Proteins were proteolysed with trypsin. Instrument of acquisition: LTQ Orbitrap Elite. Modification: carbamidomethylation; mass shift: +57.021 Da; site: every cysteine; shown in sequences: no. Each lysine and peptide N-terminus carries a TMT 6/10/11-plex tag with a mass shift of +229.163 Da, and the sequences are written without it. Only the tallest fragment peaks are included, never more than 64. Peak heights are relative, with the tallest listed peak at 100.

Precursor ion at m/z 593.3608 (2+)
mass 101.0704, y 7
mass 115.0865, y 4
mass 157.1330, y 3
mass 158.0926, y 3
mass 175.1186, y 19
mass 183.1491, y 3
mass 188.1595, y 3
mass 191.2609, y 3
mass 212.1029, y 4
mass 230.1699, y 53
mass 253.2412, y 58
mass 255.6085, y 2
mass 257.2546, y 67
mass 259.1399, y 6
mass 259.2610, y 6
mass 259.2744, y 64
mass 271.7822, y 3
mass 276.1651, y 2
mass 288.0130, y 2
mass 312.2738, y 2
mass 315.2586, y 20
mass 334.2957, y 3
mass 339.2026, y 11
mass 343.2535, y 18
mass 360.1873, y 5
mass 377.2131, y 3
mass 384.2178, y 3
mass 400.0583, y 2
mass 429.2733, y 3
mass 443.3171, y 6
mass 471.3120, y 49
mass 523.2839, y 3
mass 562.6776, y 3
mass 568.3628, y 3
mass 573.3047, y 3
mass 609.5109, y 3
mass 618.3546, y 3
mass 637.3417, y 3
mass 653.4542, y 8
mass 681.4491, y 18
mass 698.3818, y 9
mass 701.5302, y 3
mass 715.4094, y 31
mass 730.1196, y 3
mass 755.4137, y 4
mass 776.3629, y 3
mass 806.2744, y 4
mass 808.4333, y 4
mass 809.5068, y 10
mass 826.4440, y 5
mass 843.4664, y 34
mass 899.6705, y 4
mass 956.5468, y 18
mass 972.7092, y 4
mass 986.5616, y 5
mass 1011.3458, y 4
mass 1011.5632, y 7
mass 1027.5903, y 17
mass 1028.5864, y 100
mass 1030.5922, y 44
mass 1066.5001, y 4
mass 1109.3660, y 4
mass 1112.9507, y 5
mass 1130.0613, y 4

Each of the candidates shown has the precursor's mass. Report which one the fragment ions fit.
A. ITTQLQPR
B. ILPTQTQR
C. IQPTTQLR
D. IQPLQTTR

Candidate D: IQPLQTTR.

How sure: almost certain
Assigned peaks: 175.1186 (y(1)), 276.1651 (y(2)), 377.2131 (y(3)), 618.3546 (y(5)), 715.4094 (y(6)), 843.4664 (y(7)), 343.2535 (b(1)), 471.3120 (b(2)), 568.3628 (b(3)), 681.4491 (b(4)), 809.5068 (b(5)), 158.0926 (y(1)-NH3), 259.1399 (y(2)-NH3), 360.1873 (y(3)-NH3), 698.3818 (y(6)-NH3), 826.4440 (y(7)-NH3), 315.2586 (a(1)), 443.3171 (a(2)), 653.4542 (a(4)), 339.2026 (internal QPL), 101.0704 (immonium Q), 230.1699 (cleaved tag)